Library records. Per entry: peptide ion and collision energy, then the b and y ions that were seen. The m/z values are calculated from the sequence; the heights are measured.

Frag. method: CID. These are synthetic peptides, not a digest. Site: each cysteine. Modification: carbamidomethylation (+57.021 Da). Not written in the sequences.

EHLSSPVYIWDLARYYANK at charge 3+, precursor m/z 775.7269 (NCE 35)
mz:973.494 int:100 <y16++>
mz:1030.036 int:82 <y17++>
mz:886.462 int:46 <y14++>
mz:929.978 int:29 <y15++>
mz:499.775 int:10 <y8++>
mz:380.193 int:5 <b3>
mz:267.109 int:4 <b2>
mz:750.378 int:4 <b7>
mz:756.380 int:4 <b13++>
mz:997.494 int:4 <b16++>
mz:1033.013 int:4 <b17++>
mz:650.328 int:3 <y10++>
mz:706.870 int:3 <y11++>
mz:788.401 int:3 <y12++>
mz:658.320 int:2 <y5>
mz:720.862 int:2 <b12++>
mz:834.431 int:2 <b14++>
mz:837.936 int:2 <y13++>
mz:915.962 int:2 <b15++>
mz:998.542 int:2 <y8>
mz:1026.526 int:2 <b9>
mz:1090.034 int:2 <b18++>
mz:1098.565 int:2 <y18++>
mz:332.193 int:1 <y3>
mz:554.257 int:1 <b5>
mz:557.288 int:1 <y9++>
mz:651.310 int:1 <b6>
mz:814.421 int:1 <y6>
mz:885.458 int:1 <y7>
mz:1113.569 int:1 <y9>

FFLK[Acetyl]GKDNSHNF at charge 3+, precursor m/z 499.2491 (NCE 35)
mz:601.302 int:100 <y10++>
mz:544.760 int:13 <y9++>
mz:295.144 int:12 <b2>
mz:674.836 int:12 <y11++>
mz:459.707 int:6 <y8++>
mz:665.831 int:4 <b11++>
mz:578.334 int:2 <b4>
mz:608.809 int:2 <b10++>
mz:733.290 int:2 <y6>
mz:280.129 int:1 <y2>
mz:382.229 int:1 <b6++>
mz:408.228 int:1 <b3>
mz:618.263 int:1 <y5>
mz:918.406 int:1 <y8>

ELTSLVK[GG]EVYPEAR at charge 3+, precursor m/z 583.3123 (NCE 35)
mz:472.251 int:100 <y4>
mz:635.315 int:86 <y5>
mz:602.820 int:29 <y9++>
mz:553.285 int:28 <y8++>
mz:557.311 int:20 <b9++>
mz:243.134 int:19 <b2>
mz:753.402 int:19 <y12++>
mz:318.161 int:18 <y5++>
mz:734.383 int:14 <y6>
mz:809.944 int:13 <y13++>
mz:236.629 int:10 <y4++>
mz:659.362 int:10 <y10++>
mz:544.298 int:8 <b5>
mz:638.843 int:8 <b10++>
mz:643.366 int:8 <b6>
mz:702.878 int:8 <y11++>
mz:375.199 int:5 <y3>
mz:432.217 int:5 <y7++>
mz:687.369 int:5 <b11++>
mz:751.891 int:5 <b12++>
mz:863.426 int:5 <y7>
mz:367.695 int:4 <y6++>
mz:246.156 int:3 <y2>
mz:443.256 int:3 <b7++>
mz:787.409 int:3 <b13++>
mz:344.182 int:2 <b3>
mz:431.214 int:2 <b4>

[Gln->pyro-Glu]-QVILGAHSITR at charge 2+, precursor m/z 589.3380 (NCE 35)
mz:494.297 int:100 <b5>
mz:741.400 int:92 <y7>
mz:613.342 int:70 <y5>
mz:427.746 int:63 <y8++>
mz:476.283 int:63 <y4>
mz:371.204 int:28 <y7++>
mz:484.288 int:27 <y9++>
mz:684.379 int:24 <y6>
mz:395.216 int:23 <b8++>
mz:324.192 int:22 <b3>
mz:702.393 int:19 <b7>
mz:854.484 int:17 <y8>
mz:437.276 int:15 <b4>
mz:307.174 int:10 <y5++>
mz:389.251 int:10 <y3>
mz:276.167 int:9 <y2>
mz:565.334 int:7 <b6>
mz:789.425 int:6 <b8>
mz:902.509 int:5 <b9>
mz:342.693 int:4 <y6++>
mz:175.119 int:3 <y1>
mz:1003.557 int:3 <b10>

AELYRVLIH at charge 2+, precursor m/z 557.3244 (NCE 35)
mz:958.572 int:100 <b8>
mz:457.285 int:36 <y7++>
mz:845.488 int:29 <b7>
mz:269.161 int:12 <y2>
mz:800.478 int:9 <y6>
mz:913.562 int:9 <y7>
mz:637.414 int:6 <y5>
mz:732.404 int:6 <b6>
mz:201.087 int:5 <b2>
mz:521.806 int:5 <y8++>
mz:633.336 int:5 <b5>
mz:382.245 int:3 <y3>
mz:400.742 int:3 <y6++>
mz:481.313 int:3 <y4>
mz:314.171 int:2 <b3>
mz:423.248 int:2 <b7++>
mz:156.077 int:1 <y1>